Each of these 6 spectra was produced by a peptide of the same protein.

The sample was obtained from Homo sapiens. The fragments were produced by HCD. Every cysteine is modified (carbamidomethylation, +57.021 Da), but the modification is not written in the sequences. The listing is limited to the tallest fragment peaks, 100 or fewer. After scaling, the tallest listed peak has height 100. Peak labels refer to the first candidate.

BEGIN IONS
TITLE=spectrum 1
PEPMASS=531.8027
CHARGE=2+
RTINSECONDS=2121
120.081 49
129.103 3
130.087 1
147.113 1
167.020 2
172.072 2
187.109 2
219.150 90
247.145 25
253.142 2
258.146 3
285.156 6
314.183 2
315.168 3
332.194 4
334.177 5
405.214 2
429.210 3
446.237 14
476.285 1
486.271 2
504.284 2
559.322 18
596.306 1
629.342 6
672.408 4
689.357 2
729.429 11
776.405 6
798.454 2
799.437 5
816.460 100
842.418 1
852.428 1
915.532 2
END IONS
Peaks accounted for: y1 +K at 147.113; y3 +QG at 332.194; y4 +N at 446.237; y5 +I at 559.322; y6 +L at 672.408; y7 +G at 729.429; y8 +S at 816.460; y9 +V at 915.532; b2 +FV at 247.145; b3 +S at 334.177; b5 +GL at 504.284; y1-H2O at 129.103; y1-NH3 at 130.087; y2-NH3 at 187.109; y3-H2O at 314.183; y3-NH3 at 315.168; y4-NH3 at 429.210; y8-H2O at 798.454; y8-NH3 at 799.437; b5-H2O at 486.271; a2 at 219.150; a5 at 476.285; int. SGL at 258.146; Imm-F at 120.081
Candidate sequences:
* FVSGLINQGK [near certain, 99%]

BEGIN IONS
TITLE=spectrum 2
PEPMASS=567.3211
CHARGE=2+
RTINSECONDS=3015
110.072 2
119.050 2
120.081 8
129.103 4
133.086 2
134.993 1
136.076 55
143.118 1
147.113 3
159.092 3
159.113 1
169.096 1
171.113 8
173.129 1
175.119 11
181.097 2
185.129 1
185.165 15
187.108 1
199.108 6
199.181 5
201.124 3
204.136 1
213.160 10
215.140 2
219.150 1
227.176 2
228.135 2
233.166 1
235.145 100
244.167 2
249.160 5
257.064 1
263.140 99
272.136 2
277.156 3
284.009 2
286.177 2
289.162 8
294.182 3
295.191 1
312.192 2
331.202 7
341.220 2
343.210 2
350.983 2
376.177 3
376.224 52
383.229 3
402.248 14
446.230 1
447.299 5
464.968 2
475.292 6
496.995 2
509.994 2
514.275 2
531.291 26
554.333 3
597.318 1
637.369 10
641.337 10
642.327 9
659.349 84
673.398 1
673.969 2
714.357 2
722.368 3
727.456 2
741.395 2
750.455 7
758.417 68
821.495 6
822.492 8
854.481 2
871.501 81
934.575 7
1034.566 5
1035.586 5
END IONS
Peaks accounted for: y1 +R at 175.119; y2 +N at 289.162; y3 +I at 402.248; y4 +E at 531.291; y5 +Q at 659.349; y6 +V at 758.417; y7 +L at 871.501; y8 +Y at 1034.566; b2 +VY at 263.140; b3 +L at 376.224; b4 +V at 475.292; y2-NH3 at 272.136; y5-H2O at 641.337; y5-NH3 at 642.327; y6-NH3 at 741.395; y7-NH3 at 854.481; a2 at 235.145; a4 at 447.299; int. LV-CO at 185.165; int. LV at 213.160; int. VQ at 228.135; int. YL-CO at 249.160; int. YL at 277.156; int. LVQ at 341.220; Imm-Y at 136.076
Candidate sequences:
* VYLVQEINR [near certain, 99%]

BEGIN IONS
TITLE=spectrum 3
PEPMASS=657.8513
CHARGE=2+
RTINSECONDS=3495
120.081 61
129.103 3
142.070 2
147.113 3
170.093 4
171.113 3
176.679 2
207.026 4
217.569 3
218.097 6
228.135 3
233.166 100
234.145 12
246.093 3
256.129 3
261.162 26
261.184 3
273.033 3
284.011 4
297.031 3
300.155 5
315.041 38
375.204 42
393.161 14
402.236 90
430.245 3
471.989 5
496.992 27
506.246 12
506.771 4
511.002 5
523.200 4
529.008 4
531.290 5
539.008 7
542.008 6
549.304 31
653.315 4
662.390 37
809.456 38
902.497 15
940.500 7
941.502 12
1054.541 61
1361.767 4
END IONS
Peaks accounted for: y1 +K at 147.113; y2 +S at 234.145; y4 +PA at 402.236; y5 +F at 549.304; y6 +L at 662.390; y7 +F at 809.456; y8 +M at 940.500; y9 +N at 1054.541; b2 +FI at 261.162; b3 +N at 375.204; b4 +M at 506.246; b5 +F at 653.315; y1-H2O at 129.103; y5-H2O at 531.290; a2 at 233.166; int. NM-CO at 218.097; int. IN at 228.135; int. NM at 246.093; int. PAS at 256.129; int. NMF at 393.161; Imm-F at 120.081
Candidate sequences:
* FINMFLFPASK [near certain, 99%]

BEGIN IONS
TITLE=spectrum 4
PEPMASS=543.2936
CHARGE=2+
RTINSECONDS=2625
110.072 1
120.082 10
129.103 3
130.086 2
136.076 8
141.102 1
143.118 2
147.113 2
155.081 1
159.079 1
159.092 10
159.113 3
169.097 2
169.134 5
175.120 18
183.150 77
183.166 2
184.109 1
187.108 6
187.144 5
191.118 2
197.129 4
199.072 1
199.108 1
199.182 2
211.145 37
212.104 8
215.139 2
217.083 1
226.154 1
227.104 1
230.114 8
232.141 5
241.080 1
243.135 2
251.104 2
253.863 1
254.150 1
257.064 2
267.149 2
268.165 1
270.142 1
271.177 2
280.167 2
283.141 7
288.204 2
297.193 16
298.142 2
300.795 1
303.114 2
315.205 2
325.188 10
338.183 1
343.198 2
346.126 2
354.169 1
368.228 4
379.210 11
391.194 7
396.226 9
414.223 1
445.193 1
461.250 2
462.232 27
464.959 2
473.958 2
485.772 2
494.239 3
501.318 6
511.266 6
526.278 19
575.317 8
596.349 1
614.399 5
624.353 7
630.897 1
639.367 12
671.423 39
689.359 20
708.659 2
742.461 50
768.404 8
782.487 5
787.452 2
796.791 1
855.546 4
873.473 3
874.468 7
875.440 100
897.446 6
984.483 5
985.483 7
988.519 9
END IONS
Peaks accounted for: y1 +R at 175.120; y3 +TN[+0.9840] at 391.194; y4 +A at 462.232; y5 +L at 575.317; y6 +N at 689.359; y7 +W at 875.440; y8 +I at 988.519; b2 +PI at 211.145; b4 +WN at 511.266; b5 +L at 624.353; b3-H2O at 379.210; b4-NH3 at 494.239; a2 at 183.150; int. TN[+0.9840]-H2O at 199.072; int. TN[+0.9840] at 217.083; Imm-W at 159.092
Candidate sequences:
* PIWNLATN[+0.9840]R [near certain, 99%]

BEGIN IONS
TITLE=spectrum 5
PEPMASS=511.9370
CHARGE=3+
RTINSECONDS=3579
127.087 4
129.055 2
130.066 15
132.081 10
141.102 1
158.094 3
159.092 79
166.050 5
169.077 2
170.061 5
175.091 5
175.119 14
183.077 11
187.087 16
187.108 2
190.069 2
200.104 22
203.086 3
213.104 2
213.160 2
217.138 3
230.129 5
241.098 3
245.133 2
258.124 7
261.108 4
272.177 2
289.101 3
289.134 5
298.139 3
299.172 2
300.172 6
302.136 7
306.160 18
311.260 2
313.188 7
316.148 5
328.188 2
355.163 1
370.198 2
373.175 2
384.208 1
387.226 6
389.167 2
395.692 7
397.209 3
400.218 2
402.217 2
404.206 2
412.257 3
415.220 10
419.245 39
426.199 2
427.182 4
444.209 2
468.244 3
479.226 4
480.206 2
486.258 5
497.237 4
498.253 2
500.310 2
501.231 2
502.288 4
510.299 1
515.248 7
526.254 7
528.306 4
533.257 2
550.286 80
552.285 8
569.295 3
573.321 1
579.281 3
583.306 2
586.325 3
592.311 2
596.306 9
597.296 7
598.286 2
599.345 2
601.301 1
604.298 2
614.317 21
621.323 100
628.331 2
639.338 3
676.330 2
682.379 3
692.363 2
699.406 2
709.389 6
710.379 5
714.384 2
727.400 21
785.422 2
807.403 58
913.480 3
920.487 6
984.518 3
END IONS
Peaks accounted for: y1 +R at 175.119; y2 +M at 306.160; y3 +L at 419.245; y4 +M at 550.286; y5 +A at 621.323; y6 +W at 807.403; y6++ at 404.206; y7 +L at 920.487; b2 +AQ at 200.104; b3 +L at 313.188; b4 +S at 400.218; b5 +D at 515.248; b6 +V at 614.317; b7 +L at 727.400; b8 +W at 913.480; b9 +A at 984.518; y1-NH3 at 158.094; y2-NH3 at 289.134; y3-NH3 at 402.217; y4-NH3 at 533.257; y5-NH3 at 604.298; y6-NH3++ at 395.692; b2-NH3 at 183.077; b5-H2O at 497.237; b6-H2O at 596.306; b6-NH3 at 597.296; b7-H2O at 709.389; b7-NH3 at 710.379; a6 at 586.325; a7 at 699.406; int. AM-CO at 175.091; int. AM at 203.086; int. VL at 213.160; int. ML-CO at 217.138; int. WA-CO at 230.129; int. ML at 245.133; int. WA at 258.124; int. LW-CO at 272.177; int. LW at 300.172; int. SDV at 302.136; int. DVL at 328.188; int. WAM at 389.167; int. LSDV at 415.220; int. QLSD at 444.209; Imm-W at 159.092
Candidate sequences:
* AQLSDVLWAMLMR [near certain, 99%]

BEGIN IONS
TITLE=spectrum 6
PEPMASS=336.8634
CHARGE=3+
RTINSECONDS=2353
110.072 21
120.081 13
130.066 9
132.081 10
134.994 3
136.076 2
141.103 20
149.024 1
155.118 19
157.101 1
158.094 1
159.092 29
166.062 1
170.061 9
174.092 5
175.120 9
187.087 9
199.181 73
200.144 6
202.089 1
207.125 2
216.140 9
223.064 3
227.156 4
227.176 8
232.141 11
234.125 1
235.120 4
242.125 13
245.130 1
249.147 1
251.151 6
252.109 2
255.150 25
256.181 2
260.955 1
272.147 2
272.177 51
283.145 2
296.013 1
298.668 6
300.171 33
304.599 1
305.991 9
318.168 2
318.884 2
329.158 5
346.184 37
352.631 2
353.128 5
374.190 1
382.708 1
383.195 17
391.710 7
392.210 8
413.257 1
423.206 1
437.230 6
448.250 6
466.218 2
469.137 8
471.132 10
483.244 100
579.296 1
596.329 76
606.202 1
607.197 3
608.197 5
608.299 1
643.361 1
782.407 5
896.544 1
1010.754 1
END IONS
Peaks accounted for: y1 +R at 175.120; y2 +G at 232.141; y3 +N at 346.184; y4 +H at 483.244; y4++ at 242.125; y5 +L at 596.329; y5++ at 298.668; y6 +W at 782.407; y6++ at 391.710; y7++ +L at 448.250; b2 +LL at 227.176; b3 +W at 413.257; y1-NH3 at 158.094; y3-NH3 at 329.158; y4-NH3 at 466.218; y5-NH3 at 579.296; y6-NH3++ at 383.195; a2 at 199.181; int. LH at 251.151; int. HN at 252.109; int. LW-CO at 272.177; int. LW at 300.171; int. WLH at 437.230; Imm-H at 110.072; Imm-W at 159.092
Candidate sequences:
* LLWLHNGR [near certain, 99%]

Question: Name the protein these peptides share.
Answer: V-type proton ATPase 116 kDa subunit a 2 (ATP6V0A2, Q9Y487).

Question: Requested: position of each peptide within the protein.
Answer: VYLVQEINR (66-74), FVSGLINQGK (175-184), PIWNLATNR (535-543), FINMFLFPASK (627-637), LLWLHNGR (671-678), AQLSDVLWAMLMR (764-776).

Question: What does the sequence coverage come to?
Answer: Out of 856 residues, 60; that is 7%.